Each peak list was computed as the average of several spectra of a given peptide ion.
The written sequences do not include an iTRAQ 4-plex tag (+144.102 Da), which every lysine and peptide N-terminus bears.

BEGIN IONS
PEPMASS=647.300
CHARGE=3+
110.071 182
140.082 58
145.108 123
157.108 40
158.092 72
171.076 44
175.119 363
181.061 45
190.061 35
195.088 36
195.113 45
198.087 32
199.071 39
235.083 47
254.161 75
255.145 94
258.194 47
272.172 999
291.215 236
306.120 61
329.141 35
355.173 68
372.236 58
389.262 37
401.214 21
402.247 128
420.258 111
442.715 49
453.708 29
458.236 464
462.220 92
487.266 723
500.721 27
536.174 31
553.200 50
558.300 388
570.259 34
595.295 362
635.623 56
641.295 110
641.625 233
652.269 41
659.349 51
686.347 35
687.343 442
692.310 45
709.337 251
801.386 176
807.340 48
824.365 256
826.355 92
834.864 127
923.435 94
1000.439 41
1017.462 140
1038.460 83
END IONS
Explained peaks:
| m/z | ion |
|---|---|
| 175.12 | y1 +R |
| 272.17 | y2 +P |
| 401.21 | y3 +E |
| 458.24 | y4 +G |
| 595.30 | y5 +H |
| 709.34 | y6 +N |
| 355.17 | y6++ |
| 824.37 | y7 +D |
| 923.44 | y8 +V |
| 462.22 | y8++ |
| 1038.46 | y9 +D |
| 570.26 | y10++ +T |
| 258.19 | b1 +L |
| 372.24 | b2 +N |
| 487.27 | b3 +D |
| 558.30 | b4 +A |
| 687.34 | b5 +E |
| 801.39 | b6 +N |
| 1017.46 | b8 +TD |
| 834.86 | b14++ |
| 157.11 | y1-H2O |
| 158.09 | y1-NH3 |
| 254.16 | y2-H2O |
| 255.15 | y2-NH3 |
| 692.31 | y6-NH3 |
| 807.34 | y7-NH3 |
| 453.71 | y8-NH3++ |
| 1000.44 | b8-NH3 |
| 826.36 | b14-NH3++ |
| 659.35 | a5 |
| 641.30 | precursor-H2O+++ |
| 641.63 | precursor-NH3+++ |
| 195.09 | internal-HG |
| 329.14 | internal-VDN |
| 110.07 | immonium H |
| 145.11 | whole tag |
ID: LNDAENTDVDNHGEPR
How sure: high
PTMs: only the fixed ones; Intensity explained: 84%; Bond coverage: 15 of 15; Stretches of unproven order: none

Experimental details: Sample source (organism): Plasmodium falciparum. Fragmentation was done with HCD.